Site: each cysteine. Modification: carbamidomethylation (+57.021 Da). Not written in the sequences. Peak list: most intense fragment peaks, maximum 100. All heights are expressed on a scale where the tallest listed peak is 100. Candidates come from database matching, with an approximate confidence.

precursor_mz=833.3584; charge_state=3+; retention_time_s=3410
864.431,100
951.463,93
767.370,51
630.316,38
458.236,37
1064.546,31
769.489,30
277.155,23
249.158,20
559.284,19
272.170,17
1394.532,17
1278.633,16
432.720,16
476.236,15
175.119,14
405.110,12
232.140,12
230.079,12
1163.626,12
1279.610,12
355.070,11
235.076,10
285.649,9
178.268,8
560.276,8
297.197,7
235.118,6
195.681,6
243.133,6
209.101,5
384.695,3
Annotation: y1 175.119; y2 232.140; y4 458.236; y5 559.284; y6 630.316; y8 864.431; y8^2 432.720; y9 951.463; y9^2 476.236; y10 1064.546; y11 1163.626; y12 1278.633; b2 277.155; a2 249.158; internal HA 209.101; internal M[Oxidation]S 235.076; internal PH 235.118; internal CED 405.110
Possible sequences:
- LYM[Oxidation]SGM[Oxidation]SECEDVISPHATPEGR	very strong
Error: -1.0 ppm; Matched intensity: 71%; Cleavages seen: 11 of 21; Protein: Uncharacterized protein (g.26810, A0A1B6GKN5); Location: 99-120; Observed mass: 2497.053 Da; Residues the ladder does not order: L1-Y2, M3-E10, P15-H16, P19-E20

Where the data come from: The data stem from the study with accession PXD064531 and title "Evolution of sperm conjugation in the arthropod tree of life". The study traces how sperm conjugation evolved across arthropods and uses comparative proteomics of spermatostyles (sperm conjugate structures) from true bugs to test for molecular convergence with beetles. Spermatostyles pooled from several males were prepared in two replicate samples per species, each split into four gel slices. Conditions of this sample: organism: Cuerna striata; material: spermatostyles (pooled from several males); extract: SDS-PAGE gel slice, in-gel tryptic digest; fraction: gel slice 2. enzyme=trypsin. Instrument used: Orbitrap Fusion Lumos.